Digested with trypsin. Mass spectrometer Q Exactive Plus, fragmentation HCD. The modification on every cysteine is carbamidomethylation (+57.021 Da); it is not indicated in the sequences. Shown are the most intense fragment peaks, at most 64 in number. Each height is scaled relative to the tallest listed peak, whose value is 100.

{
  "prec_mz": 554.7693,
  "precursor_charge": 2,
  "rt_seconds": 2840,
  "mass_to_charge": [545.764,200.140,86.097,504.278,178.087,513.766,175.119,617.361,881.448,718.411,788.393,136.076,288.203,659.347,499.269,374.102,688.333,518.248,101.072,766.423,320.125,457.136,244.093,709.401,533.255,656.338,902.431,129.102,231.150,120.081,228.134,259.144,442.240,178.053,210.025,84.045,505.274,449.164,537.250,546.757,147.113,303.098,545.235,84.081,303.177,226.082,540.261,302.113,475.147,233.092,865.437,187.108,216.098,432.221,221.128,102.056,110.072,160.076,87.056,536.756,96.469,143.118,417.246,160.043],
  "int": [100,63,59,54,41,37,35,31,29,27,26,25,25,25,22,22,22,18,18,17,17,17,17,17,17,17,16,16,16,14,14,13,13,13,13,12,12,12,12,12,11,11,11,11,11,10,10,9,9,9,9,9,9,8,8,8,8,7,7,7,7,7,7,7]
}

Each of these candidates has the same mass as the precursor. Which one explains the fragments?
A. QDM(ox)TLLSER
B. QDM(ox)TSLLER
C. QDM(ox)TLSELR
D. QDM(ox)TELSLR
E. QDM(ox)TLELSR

C, sequence QDM(ox)TLSELR. The b and y ion matches total 6 for A, 6 for B, 8 for C, 6 for D and 6 for E.

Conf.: almost certain
Peaks accounted for: 84.05 = E-H2O immonium; 86.10 = L/I immonium; 101.07 = a1; 102.06 = E immonium; 175.12 = y1; 216.10 = a2; 226.08 = b2-H2O; 244.09 = b2; 288.20 = y2; 374.10 = b3-NH3; 417.25 = y3; 475.15 = b4-NH3; 504.28 = y4; 545.76 = precursor-H2O 2+; 617.36 = y5; 718.41 = y6; 865.44 = y7